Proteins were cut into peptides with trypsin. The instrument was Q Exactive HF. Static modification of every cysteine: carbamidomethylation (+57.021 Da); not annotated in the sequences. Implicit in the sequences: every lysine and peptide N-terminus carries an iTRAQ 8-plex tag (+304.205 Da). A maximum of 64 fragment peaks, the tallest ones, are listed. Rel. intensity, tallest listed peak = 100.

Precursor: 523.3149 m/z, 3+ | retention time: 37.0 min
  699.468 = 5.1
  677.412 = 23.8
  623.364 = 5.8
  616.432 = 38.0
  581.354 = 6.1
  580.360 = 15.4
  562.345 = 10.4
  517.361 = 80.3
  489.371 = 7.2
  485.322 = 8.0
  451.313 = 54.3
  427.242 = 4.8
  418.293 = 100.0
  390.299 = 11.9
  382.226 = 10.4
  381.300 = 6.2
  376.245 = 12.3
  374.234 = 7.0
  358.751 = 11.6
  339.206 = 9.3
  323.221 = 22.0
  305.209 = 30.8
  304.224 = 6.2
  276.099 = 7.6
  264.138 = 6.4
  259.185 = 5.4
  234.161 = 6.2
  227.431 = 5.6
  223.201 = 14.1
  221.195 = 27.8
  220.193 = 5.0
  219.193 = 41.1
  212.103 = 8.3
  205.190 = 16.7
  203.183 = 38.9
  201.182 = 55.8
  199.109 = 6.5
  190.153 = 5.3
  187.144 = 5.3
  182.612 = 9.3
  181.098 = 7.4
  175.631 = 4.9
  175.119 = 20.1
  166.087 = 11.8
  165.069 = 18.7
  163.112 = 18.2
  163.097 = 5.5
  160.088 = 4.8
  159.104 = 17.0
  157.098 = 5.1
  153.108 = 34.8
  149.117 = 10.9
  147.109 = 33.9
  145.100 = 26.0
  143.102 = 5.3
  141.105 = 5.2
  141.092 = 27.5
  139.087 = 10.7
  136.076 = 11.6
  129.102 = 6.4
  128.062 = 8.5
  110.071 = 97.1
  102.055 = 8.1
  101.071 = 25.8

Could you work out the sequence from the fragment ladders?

Charge 3+ and m/z 523.3149 put the neutral mass of the precursor at 1566.923 Da.

y series | from C-terminus | start H2O + H+ (19.018):
y1 451.313: +432.295 = K(+304.21)
y2 580.360: +129.047 = E
y3 677.412: +97.052 = P
MH+ - last y ion: 890.52 = an open gap

The b series is read from the N-terminus and starts from a proton (1.007):
b1 418.293: +417.286 = L/I with the terminal +304.21
b2 517.361: +99.068 = V
b3 616.432: +99.071 = V

Between the cleavages of b 616.432 and y 677.412, by the precursor mass: 275.09 = a gap that fits M(+15.99) + Q (order open)

Putting the steps together: LVV{275.09}PEK. This is not a full sequence. L stands for leucine or isoleucine, which have the same mass.

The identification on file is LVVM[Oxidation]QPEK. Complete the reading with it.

Gap 275.09 -> M[Oxidation]Q (275.094)
Peptide mass: 1566.926 Da (calculated).

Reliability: 98%
Explained peaks:
b1	418.29
b2	517.36
y1	451.31
b3	616.43
intact tag	305.21
imm Q	101.07
y3	677.41
y2	580.36
a1	390.30
y2-H2O	562.35
y3^2	339.21
imm E	102.06
a2	489.37
b4-CH4SO	699.47